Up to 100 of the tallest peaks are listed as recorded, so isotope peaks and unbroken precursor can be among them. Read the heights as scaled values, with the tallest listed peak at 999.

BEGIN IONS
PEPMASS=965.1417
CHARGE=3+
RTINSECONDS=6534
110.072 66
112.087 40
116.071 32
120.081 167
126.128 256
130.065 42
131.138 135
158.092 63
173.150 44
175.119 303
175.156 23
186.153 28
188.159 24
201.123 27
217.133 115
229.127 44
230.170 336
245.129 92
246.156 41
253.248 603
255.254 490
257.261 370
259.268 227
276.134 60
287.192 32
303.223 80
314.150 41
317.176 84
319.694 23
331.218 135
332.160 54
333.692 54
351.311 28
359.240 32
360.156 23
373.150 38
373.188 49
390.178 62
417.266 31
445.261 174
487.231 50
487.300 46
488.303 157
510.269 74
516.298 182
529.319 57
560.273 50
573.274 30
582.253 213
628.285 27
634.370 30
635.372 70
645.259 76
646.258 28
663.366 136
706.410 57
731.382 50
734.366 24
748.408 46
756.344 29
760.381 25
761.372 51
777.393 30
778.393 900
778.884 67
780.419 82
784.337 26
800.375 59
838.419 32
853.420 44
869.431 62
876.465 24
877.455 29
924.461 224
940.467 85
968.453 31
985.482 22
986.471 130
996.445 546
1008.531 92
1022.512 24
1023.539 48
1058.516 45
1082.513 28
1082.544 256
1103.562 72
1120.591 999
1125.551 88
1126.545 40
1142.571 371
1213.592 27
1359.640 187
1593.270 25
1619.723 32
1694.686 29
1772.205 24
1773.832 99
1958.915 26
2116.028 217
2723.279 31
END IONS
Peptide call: (tmt)-TNAFDPFSLDLWDPFQNFQLAR plus a sodium ion in place of a proton (+21.982 Da), site not determined
Estimated confidence: 90%
Next best: none in contention
Precursor neutral mass: 2892.403 Da
Assignments: 112.087 imm. R-17, 120.081 imm. F, 126.128 reporter ion, 131.138 reporter ion, 158.092 y1-17, 175.119 y1, 229.127 y2-17, 230.170 intact tag, 246.156 y2, 303.223 a1, 314.150 int. PFS-18, 331.218 b1, 332.160 int. PFS, 359.240 y3, 360.156 int. FDP, 373.188 int. PFQ, 390.178 int. FQN, 417.266 a2, 445.261 b2, 487.231 int. PFQN, 487.300 y4, 488.303 a3, 516.298 b3, 560.273 int. PFSLD, 634.370 y5, 635.372 a4, 663.366 b4, 731.382 y6-17, 748.408 y6, 760.381 b5-18, 761.372 b5-17, 778.393 b5, 778.884 y12^2, 876.465 y7, 1022.512 b7, 1023.539 y8, 1058.516 y17^2, 1103.562 y9-17, 1120.591 y9, 1773.832 b13, 2116.028 y17

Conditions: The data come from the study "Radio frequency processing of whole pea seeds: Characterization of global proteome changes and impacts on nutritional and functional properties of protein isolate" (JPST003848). The specimen is from Lathyrus oleraceus subsp. oleraceus. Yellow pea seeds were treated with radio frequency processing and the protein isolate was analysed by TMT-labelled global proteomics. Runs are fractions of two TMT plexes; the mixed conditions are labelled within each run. Recorded for this sample: material: seed protein isolate. The peptides come from proteins digested with trypsin. Acquired on Q Exactive.